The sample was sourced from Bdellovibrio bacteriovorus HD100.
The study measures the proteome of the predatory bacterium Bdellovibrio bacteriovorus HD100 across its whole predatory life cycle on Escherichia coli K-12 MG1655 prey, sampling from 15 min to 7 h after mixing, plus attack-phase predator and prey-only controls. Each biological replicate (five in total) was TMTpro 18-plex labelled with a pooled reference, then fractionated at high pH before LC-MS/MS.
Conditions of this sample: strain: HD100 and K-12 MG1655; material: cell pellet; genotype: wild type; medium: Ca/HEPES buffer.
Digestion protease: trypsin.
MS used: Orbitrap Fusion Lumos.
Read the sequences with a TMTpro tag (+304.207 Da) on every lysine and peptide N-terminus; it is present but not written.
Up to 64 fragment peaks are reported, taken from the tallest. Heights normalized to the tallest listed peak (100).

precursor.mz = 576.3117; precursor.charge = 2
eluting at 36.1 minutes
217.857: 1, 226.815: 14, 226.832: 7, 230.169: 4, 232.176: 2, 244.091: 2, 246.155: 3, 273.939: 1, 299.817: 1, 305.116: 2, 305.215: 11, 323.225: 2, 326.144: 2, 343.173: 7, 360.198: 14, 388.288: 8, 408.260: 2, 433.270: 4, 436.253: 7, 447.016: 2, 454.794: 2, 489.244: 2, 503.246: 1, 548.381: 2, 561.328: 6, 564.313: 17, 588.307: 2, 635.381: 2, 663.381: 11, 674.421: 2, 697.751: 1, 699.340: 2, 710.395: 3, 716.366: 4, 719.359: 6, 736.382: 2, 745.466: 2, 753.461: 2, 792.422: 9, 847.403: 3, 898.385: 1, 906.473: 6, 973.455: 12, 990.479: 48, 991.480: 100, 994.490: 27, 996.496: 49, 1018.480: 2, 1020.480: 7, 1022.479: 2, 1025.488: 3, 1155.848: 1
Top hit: MQVENAR
Confidence in the match: high
Close rivals: nothing close
PTMs: only the fixed ones; Molecular formula: C41[13C]7H83N13[15N]2O15S; Calculated monoisotopic mass: 1150.6089 Da; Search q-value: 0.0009; From protein: Uncharacterized protein (Bd0217, Q6MR80); Position in protein: 62-68; Measured neutral mass: 1150.609 Da; Order not fixed by the main ion series: A6-R7
Fragment assignments: 564.313: b2, 360.198: y3, 663.381: b3, 305.215: whole tag, 792.422: b4, 436.253: b1, 343.173: y3-NH3, 906.473: b5, 716.366: y6, 246.155: y2, 588.307: y5, 635.381: a3, 408.260: a1, 489.244: y4, 699.340: y6-NH3